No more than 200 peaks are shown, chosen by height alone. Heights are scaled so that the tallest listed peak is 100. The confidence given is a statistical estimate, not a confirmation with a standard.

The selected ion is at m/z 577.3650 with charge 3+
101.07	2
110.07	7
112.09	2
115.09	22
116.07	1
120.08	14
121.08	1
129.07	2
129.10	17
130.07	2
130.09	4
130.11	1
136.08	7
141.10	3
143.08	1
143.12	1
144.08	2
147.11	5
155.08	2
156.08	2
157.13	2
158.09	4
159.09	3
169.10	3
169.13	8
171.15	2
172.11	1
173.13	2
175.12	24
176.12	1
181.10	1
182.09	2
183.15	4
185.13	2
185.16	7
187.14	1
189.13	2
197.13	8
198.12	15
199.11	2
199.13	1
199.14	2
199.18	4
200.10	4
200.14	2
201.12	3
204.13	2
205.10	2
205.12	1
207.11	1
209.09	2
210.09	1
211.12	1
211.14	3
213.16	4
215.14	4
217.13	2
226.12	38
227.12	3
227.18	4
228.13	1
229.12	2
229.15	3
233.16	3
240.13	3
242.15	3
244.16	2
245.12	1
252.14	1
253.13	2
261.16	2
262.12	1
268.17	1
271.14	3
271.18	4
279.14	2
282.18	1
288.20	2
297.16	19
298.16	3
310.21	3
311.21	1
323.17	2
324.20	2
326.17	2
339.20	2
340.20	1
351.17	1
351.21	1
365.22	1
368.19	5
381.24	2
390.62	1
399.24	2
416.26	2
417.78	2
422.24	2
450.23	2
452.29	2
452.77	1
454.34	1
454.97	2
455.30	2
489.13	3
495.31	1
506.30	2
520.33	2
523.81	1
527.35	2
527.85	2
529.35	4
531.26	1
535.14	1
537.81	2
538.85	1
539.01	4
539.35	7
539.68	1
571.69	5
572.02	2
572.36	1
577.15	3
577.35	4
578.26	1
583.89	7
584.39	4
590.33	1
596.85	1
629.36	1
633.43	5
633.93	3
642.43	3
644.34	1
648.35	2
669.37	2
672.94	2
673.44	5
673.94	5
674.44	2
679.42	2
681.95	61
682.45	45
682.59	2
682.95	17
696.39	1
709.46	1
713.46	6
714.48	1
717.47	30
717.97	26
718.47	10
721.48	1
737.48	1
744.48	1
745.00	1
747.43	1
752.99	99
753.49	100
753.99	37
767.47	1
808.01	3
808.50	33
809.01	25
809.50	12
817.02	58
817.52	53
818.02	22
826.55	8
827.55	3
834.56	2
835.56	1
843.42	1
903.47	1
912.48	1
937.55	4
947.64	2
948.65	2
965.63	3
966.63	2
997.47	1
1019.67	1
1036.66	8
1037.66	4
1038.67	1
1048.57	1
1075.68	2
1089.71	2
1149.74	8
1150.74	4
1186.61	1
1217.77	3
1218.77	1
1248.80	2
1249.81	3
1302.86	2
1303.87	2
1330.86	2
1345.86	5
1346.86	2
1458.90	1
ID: PQAAPVLARLALLQLR
Match probability: 99%
Molecular formula: C79H140N24O19
Calculated monoisotopic mass: 1729.0727 Da
Error: +0.3 ppm
Measured neutral mass: 1729.073 Da
Order not fixed by the main ion series: A8-R9
Identified fragments:
175.12,y1+
288.20,y2+
416.26,y3+
529.35,y4+
642.43,y5+
713.46,y6+
826.55,y7+
527.35,y9++
583.89,y10++
633.43,y11++
681.95,y12++
717.47,y13++
752.99,y14++
817.02,y15++
226.12,b2+
297.16,b3+
368.19,b4+
452.77,b9++
158.09,y1-NH3+
271.18,y2-NH3+
399.24,y3-NH3+
965.63,y8-NH3+
1036.66,y9-NH3+
1149.74,y10-NH3+
1248.80,y11-NH3+
1345.86,y12-NH3+
673.44,y12-NH3++
744.48,y14-NH3++
808.50,y15-NH3++
209.09,b2-NH3+
279.14,b3-H2O+
351.17,b4-NH3+
198.12,a2+
340.20,a4+
571.69,parent-NH3+++
115.09,internal-AA-CO
141.10,internal-AP-CO
143.08,internal-AA
157.13,internal-LA-CO
169.10,internal-AP
169.13,internal-PV-CO
172.11,internal-QA-CO
185.13,internal-LA
185.16,internal-VL-CO
197.13,internal-PV
199.18,internal-LL-CO
200.10,internal-QA
213.16,internal-VL
227.18,internal-LL
240.13,internal-AAP
242.15,internal-LQ
268.17,internal-APV
271.14,internal-QAA
310.21,internal-PVL
339.20,internal-AAPV
101.07,Q immonium
112.09,R-NH3 immonium
176.12,y1+ iso1
199.13,a2+ iso1
227.12,b2+ iso1
298.16,b3+ iso1
527.85,y9++ iso1
584.39,y10++ iso1
633.93,y11++ iso1
673.94,y12-NH3++ iso1
674.44,y12-NH3++ iso2
682.45,y12++ iso1
682.95,y12++ iso2
717.97,y13++ iso1
718.47,y13++ iso2
753.49,y14++ iso1
753.99,y14++ iso2
809.01,y15-NH3++ iso1
809.50,y15-NH3++ iso2
817.52,y15++ iso1
818.02,y15++ iso2
827.55,y7+ iso1
966.63,y8-NH3+ iso1
1037.66,y9-NH3+ iso1
1038.67,y9-NH3+ iso2
1150.74,y10-NH3+ iso1
1249.81,y11-NH3+ iso1
1346.86,y12-NH3+ iso1

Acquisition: Sample details: run type: standard. Fragmentation used: HCD. Origin: chemical peptide synthesis.